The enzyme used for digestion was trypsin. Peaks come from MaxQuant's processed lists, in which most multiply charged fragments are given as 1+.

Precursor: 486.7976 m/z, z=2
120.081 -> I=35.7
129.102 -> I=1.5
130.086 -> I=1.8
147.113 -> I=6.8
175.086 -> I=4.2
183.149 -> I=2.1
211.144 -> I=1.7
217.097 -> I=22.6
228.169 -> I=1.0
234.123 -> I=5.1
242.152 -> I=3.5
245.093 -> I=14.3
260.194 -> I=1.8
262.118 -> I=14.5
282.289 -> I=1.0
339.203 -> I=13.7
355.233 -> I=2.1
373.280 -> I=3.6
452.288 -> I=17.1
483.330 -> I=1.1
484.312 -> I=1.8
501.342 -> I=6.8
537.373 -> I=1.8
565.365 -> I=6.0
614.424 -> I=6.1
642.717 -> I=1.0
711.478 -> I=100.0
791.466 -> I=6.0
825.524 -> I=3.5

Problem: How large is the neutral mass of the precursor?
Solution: M = (m/z − 1.00728) × 2 = 971.581 Da.

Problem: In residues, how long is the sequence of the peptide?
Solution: 8 residues in total.

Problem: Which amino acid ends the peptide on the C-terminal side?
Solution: K, that is, lysine.

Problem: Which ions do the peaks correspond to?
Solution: y1 (147.11), y2 (260.19), y3 (373.28), y4 (501.34), y5 (614.42), y6 (711.48), y7 (825.52), b2 (262.12), y1-H2O (129.10), y1-NH3 (130.09), y4-H2O (483.33), y4-NH3 (484.31), b2-NH3 (245.09), a2 (234.12), int. PL-CO (183.15), int. PL (211.14), int. LQ (242.15), int. PLQ (339.20), int. LQL (355.23), int. PLQL (452.29), imm F (120.08)

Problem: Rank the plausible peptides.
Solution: FNPLQLLK
Conf.: 99%

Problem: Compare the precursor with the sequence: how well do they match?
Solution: The calculated m/z is 486.7975, so the error is +0.3 ppm.

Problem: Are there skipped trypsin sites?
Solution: Zero.

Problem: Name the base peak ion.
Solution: At m/z 711.478: y6, corresponding to the last 6 residues (PLQLLK), charge 1+.